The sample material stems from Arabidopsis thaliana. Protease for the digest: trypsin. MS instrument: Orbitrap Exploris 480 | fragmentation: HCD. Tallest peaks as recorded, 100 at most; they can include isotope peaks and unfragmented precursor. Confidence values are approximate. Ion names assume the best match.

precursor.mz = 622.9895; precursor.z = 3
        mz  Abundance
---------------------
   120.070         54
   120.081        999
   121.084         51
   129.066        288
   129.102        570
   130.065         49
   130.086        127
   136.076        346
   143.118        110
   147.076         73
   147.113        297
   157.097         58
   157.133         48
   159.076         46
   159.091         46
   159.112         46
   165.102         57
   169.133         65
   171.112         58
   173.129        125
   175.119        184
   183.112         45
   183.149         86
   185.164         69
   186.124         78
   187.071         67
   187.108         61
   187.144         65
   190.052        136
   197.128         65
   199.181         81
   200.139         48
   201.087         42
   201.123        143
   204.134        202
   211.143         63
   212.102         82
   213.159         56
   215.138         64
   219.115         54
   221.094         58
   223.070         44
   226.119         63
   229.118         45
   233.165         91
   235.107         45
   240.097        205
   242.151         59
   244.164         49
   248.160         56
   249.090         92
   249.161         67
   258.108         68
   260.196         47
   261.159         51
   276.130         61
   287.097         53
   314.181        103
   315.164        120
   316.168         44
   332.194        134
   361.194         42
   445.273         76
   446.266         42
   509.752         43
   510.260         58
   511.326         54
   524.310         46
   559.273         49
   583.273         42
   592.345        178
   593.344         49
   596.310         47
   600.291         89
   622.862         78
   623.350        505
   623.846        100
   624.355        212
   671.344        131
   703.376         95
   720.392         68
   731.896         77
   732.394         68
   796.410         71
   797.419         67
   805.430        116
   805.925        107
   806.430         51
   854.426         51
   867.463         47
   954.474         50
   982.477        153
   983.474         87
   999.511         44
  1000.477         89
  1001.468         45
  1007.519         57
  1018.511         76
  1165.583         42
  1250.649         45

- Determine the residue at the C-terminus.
  Lysine, symbol K.

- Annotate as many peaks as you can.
  147.113: y1, 204.134: y2, 332.194: y3, 445.273: y4, 592.345: y5, 720.392: y6, 867.463: y7, 703.376: y12++, 731.896: y13++, 805.430: y14++, 258.108: b2, 1000.477: b9, 129.102: y1-H2O, 130.086: y1-NH3, 186.124: y2-H2O, 187.108: y2-NH3, 314.181: y3-H2O, 315.164: y3-NH3, 240.097: b2-H2O, 600.291: b5-H2O, 796.410: b7-H2O, 854.426: b8-NH3, 982.477: b9-H2O, 120.081: imm F, 121.084: imm F isotope, 316.168: y3-NH3 isotope, 593.344: y5 isotope, 732.394: y13++ isotope, 797.419: b7-H2O isotope, 805.925: y14++ isotope, 806.430: y14++ 2nd isotope, 983.474: b9-H2O isotope

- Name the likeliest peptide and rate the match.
  EQFGRPVGEFQFIQGK 99%

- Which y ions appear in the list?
  y1, y2, y3, y4, y5, y6, y7, y12, y13 and y14.

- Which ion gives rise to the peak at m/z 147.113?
  The ion y1 gives the peak at m/z 147.113; it corresponds to the last residue (K), charge 1+.

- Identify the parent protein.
  Isovaleryl-CoA dehydrogenase, mitochondrial (IVD, Q9SWG0), residues 297 to 312; number of other genes with the same peptide: 3.